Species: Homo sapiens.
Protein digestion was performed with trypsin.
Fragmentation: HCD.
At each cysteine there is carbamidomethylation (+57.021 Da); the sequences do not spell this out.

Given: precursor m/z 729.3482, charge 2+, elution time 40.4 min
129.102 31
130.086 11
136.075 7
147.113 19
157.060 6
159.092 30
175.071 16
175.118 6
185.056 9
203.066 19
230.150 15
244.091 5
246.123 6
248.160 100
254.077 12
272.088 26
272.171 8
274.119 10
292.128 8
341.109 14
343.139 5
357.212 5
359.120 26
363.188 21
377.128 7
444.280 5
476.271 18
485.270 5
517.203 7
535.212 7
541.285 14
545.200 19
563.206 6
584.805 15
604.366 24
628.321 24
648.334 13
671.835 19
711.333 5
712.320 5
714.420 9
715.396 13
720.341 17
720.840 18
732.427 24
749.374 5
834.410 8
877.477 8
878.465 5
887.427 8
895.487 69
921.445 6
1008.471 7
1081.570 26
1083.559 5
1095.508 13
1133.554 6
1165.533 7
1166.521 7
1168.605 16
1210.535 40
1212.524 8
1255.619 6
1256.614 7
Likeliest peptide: DSSSWYQKLDTK (secure)
Chemical formula: C64H96N16O23
Calculated mass: 1456.6834 Da
Protein match: Inositol polyphosphate 5-phosphatase OCRL (OCRL, Q01968)
Precursor neutral mass: 1456.682 Da
Assignments: 129.102 y1-H2O | 130.086 y1-NH3 | 136.075 imm(Y) | 147.113 y1 | 159.092 imm(W) | 175.071 a2 | 185.056 b2-H2O | 203.066 b2 | 230.150 y2-H2O | 246.123 int. SW-CO | 248.160 y2 | 272.088 b3-H2O | 274.119 int. SW | 292.128 int. YQ | 357.212 int. KLD | 359.120 b4-H2O | 363.188 y3 | 377.128 b4 | 476.271 y4 | 485.270 int. QKLD | 535.212 a5 | 541.285 y8++ | 545.200 b5-H2O | 563.206 b5 | 584.805 y9++ | 604.366 y5 | 628.321 y10++ | 671.835 y11++ | 714.420 y6-H2O | 715.396 y6-NH3 | 720.341 precursor-H2O++ | 720.840 precursor-NH3++ | 732.427 y6 | 877.477 y7-H2O | 878.465 y7-NH3 | 895.487 y7 | 1081.570 y8 | 1095.508 b9 | 1168.605 y9 | 1210.535 b10 | 1255.619 y10 | 1256.614 y10 M+1